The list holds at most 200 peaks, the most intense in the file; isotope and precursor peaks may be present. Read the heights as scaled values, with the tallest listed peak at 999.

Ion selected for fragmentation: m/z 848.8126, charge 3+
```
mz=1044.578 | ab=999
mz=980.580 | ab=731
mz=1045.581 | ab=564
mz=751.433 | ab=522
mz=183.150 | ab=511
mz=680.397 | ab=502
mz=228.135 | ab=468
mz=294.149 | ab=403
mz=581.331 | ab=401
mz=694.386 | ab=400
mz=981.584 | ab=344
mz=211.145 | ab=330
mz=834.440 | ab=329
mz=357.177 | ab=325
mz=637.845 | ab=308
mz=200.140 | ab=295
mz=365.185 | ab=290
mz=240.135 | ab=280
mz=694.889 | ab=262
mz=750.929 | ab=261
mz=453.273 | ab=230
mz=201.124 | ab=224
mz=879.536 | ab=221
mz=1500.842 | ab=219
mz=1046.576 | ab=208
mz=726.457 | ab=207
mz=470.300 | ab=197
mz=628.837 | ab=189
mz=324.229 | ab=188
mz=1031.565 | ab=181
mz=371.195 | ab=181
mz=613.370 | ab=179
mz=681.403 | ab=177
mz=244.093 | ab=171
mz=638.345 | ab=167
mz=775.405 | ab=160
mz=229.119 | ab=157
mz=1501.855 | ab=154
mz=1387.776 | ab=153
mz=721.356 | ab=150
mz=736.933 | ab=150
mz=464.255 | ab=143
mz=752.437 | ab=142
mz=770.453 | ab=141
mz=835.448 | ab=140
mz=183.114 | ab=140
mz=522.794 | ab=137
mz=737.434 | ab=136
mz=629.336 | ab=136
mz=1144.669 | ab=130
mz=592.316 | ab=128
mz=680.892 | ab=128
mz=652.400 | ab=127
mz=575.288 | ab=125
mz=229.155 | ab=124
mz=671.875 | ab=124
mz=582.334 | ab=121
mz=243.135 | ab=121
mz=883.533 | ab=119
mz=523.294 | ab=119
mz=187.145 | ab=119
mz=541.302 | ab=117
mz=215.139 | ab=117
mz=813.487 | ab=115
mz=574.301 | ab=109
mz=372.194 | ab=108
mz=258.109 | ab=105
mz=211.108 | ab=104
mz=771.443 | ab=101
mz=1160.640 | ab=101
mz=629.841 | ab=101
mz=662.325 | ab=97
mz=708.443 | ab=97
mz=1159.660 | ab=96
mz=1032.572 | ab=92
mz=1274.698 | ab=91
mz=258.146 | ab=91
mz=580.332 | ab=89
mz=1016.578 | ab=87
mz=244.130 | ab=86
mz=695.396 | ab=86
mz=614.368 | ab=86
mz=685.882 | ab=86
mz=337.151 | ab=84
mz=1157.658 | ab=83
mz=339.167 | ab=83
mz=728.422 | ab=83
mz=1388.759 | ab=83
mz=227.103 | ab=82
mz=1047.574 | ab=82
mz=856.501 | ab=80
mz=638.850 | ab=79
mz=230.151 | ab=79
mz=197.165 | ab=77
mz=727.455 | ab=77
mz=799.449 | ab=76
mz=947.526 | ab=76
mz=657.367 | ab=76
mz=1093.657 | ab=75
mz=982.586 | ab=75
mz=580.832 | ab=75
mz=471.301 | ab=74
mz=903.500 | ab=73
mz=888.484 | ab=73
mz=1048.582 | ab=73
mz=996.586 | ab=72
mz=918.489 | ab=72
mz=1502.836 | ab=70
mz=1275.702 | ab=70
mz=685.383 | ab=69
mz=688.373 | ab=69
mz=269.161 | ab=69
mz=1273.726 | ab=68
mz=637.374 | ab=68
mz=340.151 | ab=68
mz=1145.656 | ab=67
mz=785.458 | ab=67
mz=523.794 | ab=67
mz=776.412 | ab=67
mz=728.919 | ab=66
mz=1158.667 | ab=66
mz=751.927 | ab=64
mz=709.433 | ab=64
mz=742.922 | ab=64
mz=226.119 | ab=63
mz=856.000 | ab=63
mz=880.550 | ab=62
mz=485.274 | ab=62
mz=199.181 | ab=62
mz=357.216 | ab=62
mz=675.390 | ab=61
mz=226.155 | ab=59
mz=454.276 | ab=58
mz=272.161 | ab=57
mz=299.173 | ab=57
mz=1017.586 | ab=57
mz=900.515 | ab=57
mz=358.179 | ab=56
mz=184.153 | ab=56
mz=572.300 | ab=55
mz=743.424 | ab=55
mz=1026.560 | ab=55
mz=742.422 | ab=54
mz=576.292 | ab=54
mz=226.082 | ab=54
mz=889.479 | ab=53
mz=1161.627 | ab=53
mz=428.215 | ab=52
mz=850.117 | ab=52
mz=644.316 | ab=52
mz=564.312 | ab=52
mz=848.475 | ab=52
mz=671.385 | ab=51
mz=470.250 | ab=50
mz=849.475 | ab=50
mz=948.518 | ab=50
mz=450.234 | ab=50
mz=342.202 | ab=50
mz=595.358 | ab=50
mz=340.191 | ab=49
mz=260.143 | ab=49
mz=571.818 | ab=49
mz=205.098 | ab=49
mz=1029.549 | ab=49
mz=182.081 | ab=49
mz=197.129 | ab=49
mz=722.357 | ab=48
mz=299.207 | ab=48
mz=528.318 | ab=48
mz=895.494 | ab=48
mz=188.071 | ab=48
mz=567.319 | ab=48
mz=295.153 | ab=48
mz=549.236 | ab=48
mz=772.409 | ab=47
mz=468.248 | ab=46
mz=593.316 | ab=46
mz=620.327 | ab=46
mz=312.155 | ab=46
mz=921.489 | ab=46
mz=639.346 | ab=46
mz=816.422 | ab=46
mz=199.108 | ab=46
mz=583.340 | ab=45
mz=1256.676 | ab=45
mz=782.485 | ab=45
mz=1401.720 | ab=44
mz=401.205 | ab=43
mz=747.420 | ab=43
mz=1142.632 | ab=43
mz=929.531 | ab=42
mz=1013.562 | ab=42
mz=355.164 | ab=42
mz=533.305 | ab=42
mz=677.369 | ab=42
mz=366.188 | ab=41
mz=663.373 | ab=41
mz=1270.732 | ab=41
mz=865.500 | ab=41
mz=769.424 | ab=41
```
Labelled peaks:
m/z 183.114: int IS-H2O
m/z 183.150: int LP-CO
m/z 184.153: int LP-CO M+1
m/z 200.140: a2+
m/z 201.124: int IS
m/z 211.108: b2-NH3+
m/z 211.145: int LP
m/z 215.139: int LE-CO
m/z 226.082: int NE-H2O
m/z 228.135: b2+
m/z 229.119: int DL
m/z 230.151: y2-CH4SO+
m/z 240.135: int EK-H2O
m/z 243.135: int LE
m/z 244.093: int NE
m/z 244.130: int KD
m/z 258.109: int EQ
m/z 258.146: int EK
m/z 260.143: int MK
m/z 294.149: y2+
m/z 295.153: y2+ M+1
m/z 299.173: int QVA
m/z 299.207: int VAK
m/z 324.229: int LLP
m/z 339.167: b3-H2O+
m/z 340.151: b3-NH3+
m/z 342.202: int DLL
m/z 357.177: b3+
m/z 357.216: int KDL
m/z 358.179: b3+ M+1
m/z 365.185: y3+
m/z 366.188: y3+ M+1
m/z 371.195: int LEQ
m/z 428.215: int EQVA
m/z 453.273: int PILE
m/z 454.276: int PILE M+1
m/z 464.255: y4+
m/z 468.248: b4-NH3+
m/z 470.300: int KDLL
m/z 471.301: int KDLL M+1
m/z 485.274: b4+
m/z 522.794: y9++
m/z 523.294: y9++ M+1
m/z 523.794: y9++ M+2
m/z 528.318: y5-CH4SO+
m/z 571.818: b10-NH3++
m/z 575.288: y5-NH3+
m/z 576.292: y5-NH3+ M+1
m/z 580.332: b10++
m/z 580.832: b10++ M+1
m/z 581.331: int PILEQ
m/z 582.334: int PILEQ M+1
m/z 583.340: int PILEQ M+2
m/z 592.316: y5+
m/z 593.316: y5+ M+1
m/z 595.358: b5-H2O+
m/z 613.370: b5+
m/z 614.368: b5+ M+1
m/z 628.837: b11-H2O++
m/z 629.336: b11-H2O++ M+1
m/z 629.841: b11-H2O++ M+2
m/z 637.845: b11++
m/z 638.345: b11++ M+1
m/z 638.850: b11++ M+2
m/z 639.346: b11++ M+3
m/z 680.397: int PILEQV
m/z 681.403: int PILEQV M+1
m/z 685.383: b12-H2O++
m/z 685.882: b12-NH3++
m/z 694.386: b12++
m/z 694.889: b12++ M+1
m/z 695.396: b12++ M+2
m/z 708.443: b6-H2O+
m/z 709.433: b6-NH3+
m/z 721.356: y6+
m/z 722.357: y6+ M+1
m/z 726.457: b6+
m/z 727.455: b6+ M+1
m/z 742.422: b13-NH3++
m/z 742.922: b13-NH3++ M+1
m/z 743.424: b13-NH3++ M+2
m/z 750.929: b13++
m/z 799.449: b14++
m/z 813.487: b7+
m/z 816.422: y7-H2O+
m/z 834.440: y7+
m/z 835.448: y7+ M+1
m/z 856.000: b15++
m/z 856.501: b15++ M+1
m/z 883.533: y8-CH4SO+
m/z 900.515: b8+
m/z 947.526: y8+
m/z 980.580: y9-CH4SO+
m/z 981.584: y9-CH4SO+ M+1
m/z 982.586: y9-CH4SO+ M+2
m/z 1013.562: b9-H2O+
m/z 1026.560: y9-H2O+
m/z 1031.565: b9+
m/z 1032.572: b9+ M+1
m/z 1044.578: y9+
m/z 1045.581: y9+ M+1
m/z 1046.576: y9+ M+2
m/z 1047.574: y9+ M+3
m/z 1142.632: b10-NH3+
m/z 1157.658: y10+
m/z 1158.667: y10+ M+1
m/z 1159.660: b10+
m/z 1256.676: b11-H2O+
m/z 1270.732: y11+
m/z 1274.698: b11+
m/z 1275.702: b11+ M+1
m/z 1387.776: b12+
m/z 1500.842: b13+
m/z 1501.855: b13+ M+1
Candidate sequences:
1) INEKKISSMKDLLPILEQVAKM(ox) - 99%
Mods: oxidation on M22
Calculated monoisotopic mass: 2543.4067 Da
Precursor mass error: +3.7 ppm
Bonds covered: 19 of 21
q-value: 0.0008
Observed mass: 2543.416 Da

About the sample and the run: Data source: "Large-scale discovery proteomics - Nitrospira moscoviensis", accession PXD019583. The sample comes from Nitrospira moscoviensis. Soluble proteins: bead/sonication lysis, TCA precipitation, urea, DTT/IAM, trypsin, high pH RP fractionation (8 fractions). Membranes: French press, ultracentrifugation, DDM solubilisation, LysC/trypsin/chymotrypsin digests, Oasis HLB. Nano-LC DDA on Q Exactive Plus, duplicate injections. Protein digestion was performed with chymotrypsin.